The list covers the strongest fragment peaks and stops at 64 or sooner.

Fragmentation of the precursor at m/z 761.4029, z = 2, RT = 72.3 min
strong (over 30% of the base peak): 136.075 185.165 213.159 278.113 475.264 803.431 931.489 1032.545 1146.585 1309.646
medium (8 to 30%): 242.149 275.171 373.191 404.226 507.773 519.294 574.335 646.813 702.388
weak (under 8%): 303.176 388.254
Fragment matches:
* 303.176 = y_3
* 404.226 = y_4
* 475.264 = y_5
* 574.335 = y_6
* 702.388 = y_7
* 803.431 = y_8
* 931.489 = y_9
* 1032.545 = y_10
* 1146.585 = y_11
* 1309.646 = y_12
* 213.159 = b_2
* 507.773 = y_10-H2O++
* 646.813 = y_12-NH3++
* 185.165 = a_2
* 278.113 = internal-YN
* 136.075 = Imm-Y
Sequence: IVYNTQTQVATAGR
How sure: 99%
Modifications: none; Monoisotopic mass: 1520.7947 Da; Explained intensity: 86%; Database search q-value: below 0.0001; Source protein: Lipopolysaccharide export system protein LptA (lptA, Q88P98); Residues: 139-152; Organism: Pseudomonas putida

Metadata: Organism of origin: Pseudomonas putida KT2440. Recorded for this sample: strain: PaW85 (KT2440 isogenic); material: whole cells; genotype: wild type; medium: M9 glucose + casamino acids; time: mid-log phase. The peptides result from digestion with trypsin. The measurements were made on LTQ Orbitrap XL.